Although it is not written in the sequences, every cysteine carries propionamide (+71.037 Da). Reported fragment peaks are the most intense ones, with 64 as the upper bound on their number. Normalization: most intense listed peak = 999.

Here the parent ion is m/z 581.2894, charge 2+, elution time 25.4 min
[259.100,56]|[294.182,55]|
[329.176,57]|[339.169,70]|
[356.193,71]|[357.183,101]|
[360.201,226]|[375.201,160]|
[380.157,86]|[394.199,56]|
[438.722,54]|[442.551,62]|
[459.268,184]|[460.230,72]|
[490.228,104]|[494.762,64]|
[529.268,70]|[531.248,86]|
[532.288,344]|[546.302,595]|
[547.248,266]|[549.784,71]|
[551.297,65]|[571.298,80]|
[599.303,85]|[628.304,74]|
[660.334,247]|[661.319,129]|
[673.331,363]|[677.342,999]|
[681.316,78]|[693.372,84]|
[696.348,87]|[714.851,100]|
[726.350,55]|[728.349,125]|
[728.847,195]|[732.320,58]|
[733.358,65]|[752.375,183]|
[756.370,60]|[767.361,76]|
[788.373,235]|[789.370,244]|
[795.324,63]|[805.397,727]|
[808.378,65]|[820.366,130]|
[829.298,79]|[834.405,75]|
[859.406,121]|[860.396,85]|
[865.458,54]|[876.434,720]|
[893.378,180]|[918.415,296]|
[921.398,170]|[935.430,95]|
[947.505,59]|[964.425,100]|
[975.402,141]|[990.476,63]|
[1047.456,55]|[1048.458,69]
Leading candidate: EGVAQMSVGQR, 0.99
Chemical formula: C46H80N16O17S
Calculated monoisotopic mass: 1160.5608 Da
Precursor mass error: +3.0 ppm
Intensity explained: 43%
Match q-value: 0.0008
Protein match: Peptidyl-prolyl cis-trans isomerase FKBP1A (FKBP1A, P62942)
Location: 62-72
Neutral mass: 1160.564 Da
Peptide ends: one end was not made by the enzyme
Peak labels:
677.342,y(6)
805.397,y(7)
876.434,y(8)
546.302,y(5)
788.373,y(7)-17
360.201,y(3)
459.268,y(4)
859.406,b(9)
357.183,b(4)
356.193,int GVAQ
339.169,y(6)^2+
529.268,y(5)-17
394.199,y(7)-18^2+
438.722,y(8)^2+

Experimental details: The sample originates from Homo sapiens. Experimental condition: material: cerebral cortex; clinical group: Alzheimer disease; extract: sarkosyl-insoluble fraction. The protease used was trypsin. Mass spectrometer: timsTOF Pro.